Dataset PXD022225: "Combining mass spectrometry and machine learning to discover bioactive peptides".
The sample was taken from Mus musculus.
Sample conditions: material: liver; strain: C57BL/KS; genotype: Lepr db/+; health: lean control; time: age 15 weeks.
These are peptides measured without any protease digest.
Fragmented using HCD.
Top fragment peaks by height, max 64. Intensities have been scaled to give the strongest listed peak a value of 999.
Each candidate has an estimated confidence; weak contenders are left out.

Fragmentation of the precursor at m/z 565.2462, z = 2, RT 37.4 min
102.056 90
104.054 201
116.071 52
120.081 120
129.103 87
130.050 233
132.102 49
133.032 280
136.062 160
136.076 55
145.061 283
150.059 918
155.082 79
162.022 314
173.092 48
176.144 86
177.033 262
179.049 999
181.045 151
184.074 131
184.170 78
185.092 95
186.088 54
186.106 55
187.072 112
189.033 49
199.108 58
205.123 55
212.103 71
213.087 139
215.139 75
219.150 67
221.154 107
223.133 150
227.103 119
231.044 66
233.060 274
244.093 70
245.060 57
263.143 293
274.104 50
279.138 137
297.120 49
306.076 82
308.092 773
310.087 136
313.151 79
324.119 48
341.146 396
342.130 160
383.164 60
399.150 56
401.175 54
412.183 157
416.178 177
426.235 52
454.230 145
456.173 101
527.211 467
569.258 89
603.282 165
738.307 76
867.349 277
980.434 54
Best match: DPEGQPGGELM
Est. probability: 99%
Not ruled out: n/a
Molecular formula: C46H72N12O19S; Theoretical neutral mass: 1128.4757 Da; Explained intensity: 37%; Bond coverage: 7 of 10; Measured neutral mass: 1128.478 Da
Fragment annotation:
102.056 90 E immonium
104.054 201 M immonium
116.071 52 ?
120.081 120 ?
129.103 87 ?
130.050 233 ?
132.102 49 ?
133.032 280 ?
136.062 160 ?
136.076 55 ?
145.061 283 ?
150.059 918 y1
155.082 79 ?
162.022 314 ?
173.092 48 ?
176.144 86 ?
177.033 262 ?
179.049 999 ?
181.045 151 ?
184.074 131 ?
184.170 78 ?
185.092 95 a2
186.088 54 ?
186.106 55 ?
187.072 112 ?
189.033 49 ?
199.108 58 ?
205.123 55 ?
212.103 71 int. PGG
213.087 139 b2
215.139 75 ?
219.150 67 ?
221.154 107 ?
223.133 150 ?
227.103 119 ?
231.044 66 ?
233.060 274 ?
244.093 70 int. GGE
245.060 57 ?
263.143 293 y2
274.104 50 ?
279.138 137 ?
297.120 49 ?
306.076 82 ?
308.092 773 ?
310.087 136 ?
313.151 79 ?
324.119 48 b3-H2O
341.146 396 int. PGGE
342.130 160 b3
383.164 60 ?
399.150 56 b4
401.175 54 ?
412.183 157 int. PEGQ
416.178 177 ?
426.235 52 ?
454.230 145 int. PGGEL
456.173 101 ?
527.211 467 b5
569.258 89 ?
603.282 165 y6
738.307 76 b8
867.349 277 b9
980.434 54 b10